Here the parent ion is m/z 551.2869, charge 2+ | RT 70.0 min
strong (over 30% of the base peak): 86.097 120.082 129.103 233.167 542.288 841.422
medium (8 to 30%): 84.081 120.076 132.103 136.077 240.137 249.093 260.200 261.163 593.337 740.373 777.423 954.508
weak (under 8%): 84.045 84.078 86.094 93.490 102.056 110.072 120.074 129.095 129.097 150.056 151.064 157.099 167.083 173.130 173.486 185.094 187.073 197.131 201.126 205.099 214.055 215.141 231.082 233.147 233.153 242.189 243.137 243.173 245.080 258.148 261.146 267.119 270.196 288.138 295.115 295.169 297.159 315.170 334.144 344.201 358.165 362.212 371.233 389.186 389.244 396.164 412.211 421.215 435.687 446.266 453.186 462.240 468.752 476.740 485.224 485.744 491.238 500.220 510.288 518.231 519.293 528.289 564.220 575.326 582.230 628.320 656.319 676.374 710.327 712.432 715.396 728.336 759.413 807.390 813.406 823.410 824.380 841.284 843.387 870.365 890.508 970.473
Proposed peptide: FLTM[Oxidation]FGEKL (firm)
Intensity explained: 75%; Bond coverage: 8 of 8; Precursor neutral mass: 1100.559 Da; Order not shown by the fragments: none
Annotated peaks:
84.045  immonium E-H2O
84.081  immonium K-NH3
86.097  immonium L/I
102.056  immonium E
120.082  immonium F
132.103  y1
187.073  GE internal
197.131  LT-H2O internal
205.099  FG internal
215.141  LT internal
231.082  TM[Oxidation]-H2O internal
233.167  a2
240.137  EK-H2O internal
242.189  y2-H2O
243.173  y2-NH3
249.093  TM[Oxidation] internal
258.148  EK internal
260.200  y2
261.163  b2
267.119  M[Oxidation]F-CO internal
295.115  M[Oxidation]F internal
297.159  GEK-H2O internal
315.170  GEK internal
334.144  FGE internal
344.201  b3-H2O
362.212  b3
371.233  y3-H2O
389.244  y3
396.164  TM[Oxidation]F internal
412.211  y7-H2O²⁺
421.215  y7²⁺
446.266  y4
453.186  TM[Oxidation]FG internal
462.240  FGEK internal
468.752  y8-H2O²⁺
476.740  b8-H2O²⁺
485.744  b8²⁺
491.238  b4-H2O
519.293  precursor-CH4SO²⁺
542.288  precursor-H2O²⁺
575.326  y5-H2O
593.337  y5
628.320  a5
656.319  b5
676.374  y6-CH4SO
740.373  y6
777.423  y7-CH4SO
823.410  y7-H2O
824.380  b7-H2O
841.422  y7
890.508  y8-CH4SO
954.508  y8
970.473  b8

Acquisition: Sample species: Homo sapiens. Digestion: none; peptides measured without protease treatment. Data were collected with HCD fragmentation on Orbitrap Fusion.